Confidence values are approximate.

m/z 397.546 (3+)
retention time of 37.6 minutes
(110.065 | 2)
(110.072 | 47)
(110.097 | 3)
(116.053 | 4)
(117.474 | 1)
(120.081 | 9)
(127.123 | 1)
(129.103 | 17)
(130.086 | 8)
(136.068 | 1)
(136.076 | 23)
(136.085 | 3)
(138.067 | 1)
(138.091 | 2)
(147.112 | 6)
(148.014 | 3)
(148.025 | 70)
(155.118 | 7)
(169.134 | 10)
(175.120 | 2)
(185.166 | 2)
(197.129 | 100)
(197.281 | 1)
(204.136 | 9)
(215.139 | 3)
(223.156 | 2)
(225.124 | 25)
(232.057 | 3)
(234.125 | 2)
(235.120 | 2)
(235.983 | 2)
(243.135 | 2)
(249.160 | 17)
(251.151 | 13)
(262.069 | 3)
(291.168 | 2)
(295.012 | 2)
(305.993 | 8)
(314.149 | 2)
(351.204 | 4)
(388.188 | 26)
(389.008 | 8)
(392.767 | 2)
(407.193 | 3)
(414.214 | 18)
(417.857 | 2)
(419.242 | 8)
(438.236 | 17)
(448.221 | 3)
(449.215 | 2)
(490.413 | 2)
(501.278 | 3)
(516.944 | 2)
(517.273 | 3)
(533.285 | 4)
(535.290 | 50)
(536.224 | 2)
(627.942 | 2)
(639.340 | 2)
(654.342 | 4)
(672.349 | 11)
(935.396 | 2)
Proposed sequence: (ac)-SLYLHPSFGK, probability 0.99
Theoretical neutral mass: 1189.6132 Da | Cleavages seen: 7 of 9 | From protein: Toll-like receptor 5 (TLR5, O60602) | Location: 159-168 | Precursor neutral mass: 1189.616 Da
Interpreted peaks:
(110.065 | 2) (?)
(110.072 | 47) (immonium H)
(110.097 | 3) (?)
(116.053 | 4) (?)
(117.474 | 1) (?)
(120.081 | 9) (immonium F)
(127.123 | 1) (?)
(129.103 | 17) (y1-H2O)
(130.086 | 8) (y1-NH3)
(136.068 | 1) (?)
(136.076 | 23) (immonium Y)
(136.085 | 3) (?)
(138.067 | 1) (?)
(138.091 | 2) (?)
(147.112 | 6) (y1)
(148.014 | 3) (?)
(148.025 | 70) (?)
(155.118 | 7) (?)
(169.134 | 10) (?)
(175.120 | 2) (?)
(185.166 | 2) (?)
(197.129 | 100) (?)
(197.281 | 1) (?)
(204.136 | 9) (y2)
(215.139 | 3) (a2)
(223.156 | 2) (int LH-CO)
(225.124 | 25) (b2-H2O)
(232.057 | 3) (?)
(234.125 | 2) (?)
(235.120 | 2) (int HP)
(235.983 | 2) (?)
(243.135 | 2) (b2)
(249.160 | 17) (?)
(251.151 | 13) (int LH)
(262.069 | 3) (?)
(291.168 | 2) (?)
(295.012 | 2) (?)
(305.993 | 8) (?)
(314.149 | 2) (?)
(351.204 | 4) (y3)
(388.188 | 26) (b3-H2O)
(389.008 | 8) (?)
(392.767 | 2) (?)
(407.193 | 3) (?)
(414.214 | 18) (int YLH)
(417.857 | 2) (?)
(419.242 | 8) (?)
(438.236 | 17) (y4)
(448.221 | 3) (?)
(449.215 | 2) (?)
(490.413 | 2) (?)
(501.278 | 3) (?)
(516.944 | 2) (?)
(517.273 | 3) (y5-H2O)
(533.285 | 4) (?)
(535.290 | 50) (y5)
(536.224 | 2) (?)
(627.942 | 2) (?)
(639.340 | 2) (?)
(654.342 | 4) (y6-H2O)
(672.349 | 11) (y6)
(935.396 | 2) (?)

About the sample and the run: The origin of the sample is Homo sapiens. The protease used was trypsin. Precursor fragmentation: HCD.